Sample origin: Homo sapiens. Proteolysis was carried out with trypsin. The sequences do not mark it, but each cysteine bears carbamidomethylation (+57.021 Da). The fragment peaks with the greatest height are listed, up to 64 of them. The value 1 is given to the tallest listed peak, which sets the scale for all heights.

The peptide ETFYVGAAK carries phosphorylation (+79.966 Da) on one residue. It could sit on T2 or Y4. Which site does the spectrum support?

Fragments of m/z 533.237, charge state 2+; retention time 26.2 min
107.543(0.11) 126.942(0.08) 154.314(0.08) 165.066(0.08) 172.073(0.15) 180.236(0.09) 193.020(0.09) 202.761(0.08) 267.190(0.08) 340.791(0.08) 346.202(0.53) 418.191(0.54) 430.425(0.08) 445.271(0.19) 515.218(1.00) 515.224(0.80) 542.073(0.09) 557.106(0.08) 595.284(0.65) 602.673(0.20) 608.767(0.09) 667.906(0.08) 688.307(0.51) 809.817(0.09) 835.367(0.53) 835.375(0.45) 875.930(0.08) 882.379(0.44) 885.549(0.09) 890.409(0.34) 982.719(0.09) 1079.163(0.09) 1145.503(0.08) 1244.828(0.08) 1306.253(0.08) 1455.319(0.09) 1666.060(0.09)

Y4 is the modified position, so the peptide reads ETFY(+79.97)VGAAK. For y7 2+ at 418.191, y6 at 688.307 and y7 at 835.375, Y4 gives a match and placement on T2 gives none.

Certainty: secure, 99%
Identified fragments:
- y7 2+, 418.191
- y6, 688.307
- y7, 835.375
- y5, 445.271